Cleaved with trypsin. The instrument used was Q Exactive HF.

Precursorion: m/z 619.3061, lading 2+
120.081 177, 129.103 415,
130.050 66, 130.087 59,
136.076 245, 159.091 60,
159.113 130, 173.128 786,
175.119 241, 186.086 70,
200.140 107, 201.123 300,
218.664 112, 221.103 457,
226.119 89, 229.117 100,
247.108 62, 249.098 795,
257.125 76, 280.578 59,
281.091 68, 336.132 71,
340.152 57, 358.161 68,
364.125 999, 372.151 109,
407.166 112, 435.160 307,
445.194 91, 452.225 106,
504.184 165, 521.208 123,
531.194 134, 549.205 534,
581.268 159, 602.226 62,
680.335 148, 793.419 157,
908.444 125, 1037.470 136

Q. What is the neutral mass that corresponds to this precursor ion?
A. The expression (m/z − 1.00728) × 2 evaluates to 1236.598 Da.

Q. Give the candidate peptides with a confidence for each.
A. SLEDLVEYNR, near certain, 99%

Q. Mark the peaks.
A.
| m/z | ion |
|---|---|
| 136.076 | imm. Y |
| 173.128 | a2 |
| 175.119 | y1 |
| 201.123 | b2 |
| 340.152 | int. LED-H2O |
| 358.161 | int. LED |
| 445.194 | b4 |
| 452.225 | y3 |
| 581.268 | y4 |
| 680.335 | y5 |
| 793.419 | y6 |
| 908.444 | y7 |